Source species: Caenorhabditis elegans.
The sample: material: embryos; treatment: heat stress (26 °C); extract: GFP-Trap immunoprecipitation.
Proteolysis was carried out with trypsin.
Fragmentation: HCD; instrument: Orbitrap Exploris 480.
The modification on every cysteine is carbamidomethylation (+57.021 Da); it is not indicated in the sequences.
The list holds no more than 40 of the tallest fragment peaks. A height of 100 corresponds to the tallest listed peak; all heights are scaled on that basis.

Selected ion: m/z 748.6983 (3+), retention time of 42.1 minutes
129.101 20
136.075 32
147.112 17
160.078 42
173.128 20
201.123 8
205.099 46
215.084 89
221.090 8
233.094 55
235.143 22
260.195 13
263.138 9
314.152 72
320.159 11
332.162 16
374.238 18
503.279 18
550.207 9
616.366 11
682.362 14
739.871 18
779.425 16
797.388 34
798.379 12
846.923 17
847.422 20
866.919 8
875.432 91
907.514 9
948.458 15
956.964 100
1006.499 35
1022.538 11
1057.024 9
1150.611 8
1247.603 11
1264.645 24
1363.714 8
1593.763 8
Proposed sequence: MTVYGVDDVNQDKYIENLK
Reliability: 0.99
Chemical formula: C98H154N24O34S; Mass error: -2.2 ppm; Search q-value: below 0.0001; Protein match: Probable replication factor A 73 kDa subunit (rpa-1, Q19537); Observed mass: 2243.073 Da; Order not fixed by the main ion series: none
Annotation: y1-H2O = 129.101; immonium Y = 136.075; y1 = 147.112; int(TV-CO) = 173.128; int(TV) = 201.123; a2 = 205.099; b2-H2O = 215.084; int(YG) = 221.090; b2 = 233.094; int(VY-CO) = 235.143; y2 = 260.195; int(VY) = 263.138; b3-H2O = 314.152; int(VYG) = 320.159; b3 = 332.162; y3 = 374.238; y4 = 503.279; y5 = 616.366; y11++ = 682.362; y12++ = 739.871; y6 = 779.425; y13++ = 797.388; y14++ = 846.923; y14++ isotope = 847.422; y15-NH3++ = 866.919; y15++ = 875.432; y7 = 907.514; y16-NH3++ = 948.458; y16++ = 956.964; y17++ = 1006.499; y8 = 1022.538; y18++ = 1057.024; y9 = 1150.611; y10 = 1264.645; y11 = 1363.714; y13 = 1593.763